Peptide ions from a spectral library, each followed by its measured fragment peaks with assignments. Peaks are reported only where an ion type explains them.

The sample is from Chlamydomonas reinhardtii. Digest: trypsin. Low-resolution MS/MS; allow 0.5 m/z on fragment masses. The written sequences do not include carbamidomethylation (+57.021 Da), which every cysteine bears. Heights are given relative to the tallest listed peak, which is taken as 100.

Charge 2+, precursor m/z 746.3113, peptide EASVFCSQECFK
369.16	26	b4-H2O
454.29	17	y3
516.29	28	b5-H2O
517.26	7	b5-H2O isotope
553.25	23	y8^2+
583.35	22	y4
603.01	10	y9^2+
646.54	29	y10^2+
676.36	8	b6-H2O
711.31	12	y5
798.47	50	y6
799.45	11	y6 isotope
941.38	7	y7-NH3
958.48	80	y7
959.42	30	y7 isotope
1105.55	100	y8
1106.53	48	y8 isotope
1204.63	9	y9
P(correct): 0.99

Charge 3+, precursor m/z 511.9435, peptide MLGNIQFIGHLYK
217.20	20	a2
245.16	10	b2
439.37	2	y7^2+
556.36	4	b10^2+
560.08	5	y9^2+
617.42	7	y5
618.39	2	y5 isotope
645.38	100	y11^2+
702.13	82	y12^2+
730.47	4	y6
877.55	4	y7
878.46	2	y7 isotope
P(correct): 0.99

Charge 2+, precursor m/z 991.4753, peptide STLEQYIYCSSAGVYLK
423.27	35	y3
424.22	8	y3 isotope
522.41	5	y4
579.38	16	y5
650.40	16	y6
651.39	5	y6 isotope
704.33	12	b6-H2O
722.39	15	b6
723.38	5	b6 isotope
737.47	16	y7
738.49	9	y7 isotope
817.48	14	b7-H2O
824.48	25	y8
825.51	12	y8 isotope
835.47	23	b7
836.48	14	b7 isotope
967.46	15	y9-NH3
968.59	6	y9-NH3 isotope
984.54	9	y9
1147.63	100	y10
1148.60	60	y10 isotope
1158.55	7	b9
1159.61	5	b9 isotope
1245.64	9	b10
1260.76	42	y11
1261.78	32	y11 isotope
1385.77	8	b12-H2O
1403.72	5	b12
1423.82	23	y12
1424.74	22	y12 isotope
1541.76	8	b14-H2O
1542.74	10	b14-NH3
1551.92	9	y13
1552.85	8	y13 isotope
1559.84	35	b14
1560.75	30	b14 isotope
1722.83	7	b15
1723.91	8	b15 isotope
P(correct): 0.99